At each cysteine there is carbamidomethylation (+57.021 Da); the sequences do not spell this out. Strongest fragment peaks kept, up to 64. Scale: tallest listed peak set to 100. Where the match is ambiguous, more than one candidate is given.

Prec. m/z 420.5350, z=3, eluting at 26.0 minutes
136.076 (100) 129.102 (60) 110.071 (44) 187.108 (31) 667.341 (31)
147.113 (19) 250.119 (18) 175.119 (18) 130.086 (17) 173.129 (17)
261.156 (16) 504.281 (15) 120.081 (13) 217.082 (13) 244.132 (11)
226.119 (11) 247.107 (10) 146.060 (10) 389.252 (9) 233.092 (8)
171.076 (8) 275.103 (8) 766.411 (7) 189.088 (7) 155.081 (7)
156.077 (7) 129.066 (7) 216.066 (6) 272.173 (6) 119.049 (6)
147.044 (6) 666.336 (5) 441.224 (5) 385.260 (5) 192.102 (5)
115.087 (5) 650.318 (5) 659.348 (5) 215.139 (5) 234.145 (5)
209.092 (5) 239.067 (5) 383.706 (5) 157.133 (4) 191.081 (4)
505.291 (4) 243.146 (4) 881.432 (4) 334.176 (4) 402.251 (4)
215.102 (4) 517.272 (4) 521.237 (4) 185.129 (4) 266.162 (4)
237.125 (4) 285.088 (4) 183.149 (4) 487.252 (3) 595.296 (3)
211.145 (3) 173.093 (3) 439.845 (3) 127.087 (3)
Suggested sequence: NYTDVYDKNK (99%)
Modified residues: none; Elemental formula: C55H82N14O20; Calculated monoisotopic mass: 1258.5830 Da; Explained intensity: 49%; Species: Oryctolagus cuniculus
Peak labels: {"147.113": "y(1)", "261.156": "y(2)", "389.252": "y(3)", "504.281": "y(4)", "667.341": "y(5)", "334.176": "y(5)++", "766.411": "y(6)", "383.706": "y(6)++", "881.432": "y(7)", "441.224": "y(7)++", "129.102": "y(1)-H2O", "130.086": "y(1)-NH3", "243.146": "y(2)-H2O", "244.132": "y(2)-NH3", "487.252": "y(4)-NH3", "650.318": "y(5)-NH3", "250.119": "a(2)", "521.237": "internal YDKN", "136.076": "imm. Y"}

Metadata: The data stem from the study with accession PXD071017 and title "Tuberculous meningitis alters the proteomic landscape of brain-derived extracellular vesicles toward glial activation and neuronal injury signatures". Taxon: Oryctolagus cuniculus. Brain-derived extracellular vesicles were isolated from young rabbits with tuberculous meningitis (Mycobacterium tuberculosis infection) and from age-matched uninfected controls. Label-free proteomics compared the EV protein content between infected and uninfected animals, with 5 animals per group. Conditions of this sample: material: brain-derived extracellular vesicles. The peptides result from digestion with trypsin. The experiment used Orbitrap Exploris 240 as its mass spectrometer.